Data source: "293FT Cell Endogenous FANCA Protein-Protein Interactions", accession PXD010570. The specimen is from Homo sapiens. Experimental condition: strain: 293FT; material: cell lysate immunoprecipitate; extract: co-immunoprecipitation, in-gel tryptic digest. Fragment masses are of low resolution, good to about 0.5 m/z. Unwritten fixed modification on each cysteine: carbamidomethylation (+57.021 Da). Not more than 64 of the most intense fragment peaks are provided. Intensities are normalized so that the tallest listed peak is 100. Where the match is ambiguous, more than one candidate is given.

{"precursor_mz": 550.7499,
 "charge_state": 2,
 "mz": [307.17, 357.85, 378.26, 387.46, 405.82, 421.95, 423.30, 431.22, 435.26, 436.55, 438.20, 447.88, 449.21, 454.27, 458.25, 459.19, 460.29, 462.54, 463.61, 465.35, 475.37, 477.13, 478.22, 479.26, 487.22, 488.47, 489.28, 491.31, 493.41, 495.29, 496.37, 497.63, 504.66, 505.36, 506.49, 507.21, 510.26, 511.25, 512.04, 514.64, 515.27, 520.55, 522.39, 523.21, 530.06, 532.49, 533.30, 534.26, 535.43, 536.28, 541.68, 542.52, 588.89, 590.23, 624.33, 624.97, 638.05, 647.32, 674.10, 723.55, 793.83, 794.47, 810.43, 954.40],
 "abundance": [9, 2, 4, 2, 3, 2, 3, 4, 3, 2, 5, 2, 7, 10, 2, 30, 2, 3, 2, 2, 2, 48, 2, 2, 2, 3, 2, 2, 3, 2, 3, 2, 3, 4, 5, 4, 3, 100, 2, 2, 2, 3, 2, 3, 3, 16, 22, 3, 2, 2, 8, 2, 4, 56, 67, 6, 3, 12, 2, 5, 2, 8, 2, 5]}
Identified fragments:
y2 +CK 307.17
y3 +F 454.27
y4 +G 511.25
y5 +L 624.33
b3 +[-17.0265]-CFS 378.26
b4 +V 477.13
b5 +L 590.23
b6 +G 647.32
b7 +F 794.47
b8 +C 954.40
b4-H2O 459.19
a4 449.21
precursor-H2O²⁺ 541.68
b4-H2O M+1 460.29
b4 M+1 478.22
Peptide call: [-17.0265]-CFSVLGFCK
Est. probability: 99%
PTMs: ammonia loss on the N-terminus | Chemical formula: C50H73N11O13S2 | Calculated monoisotopic mass: 1099.4831 Da | Bond coverage: 6 of 8 | Protein: X-ray repair cross-complementing protein 5 (XRCC5, P13010) | Location: 339-347 | Observed mass: 1099.485 Da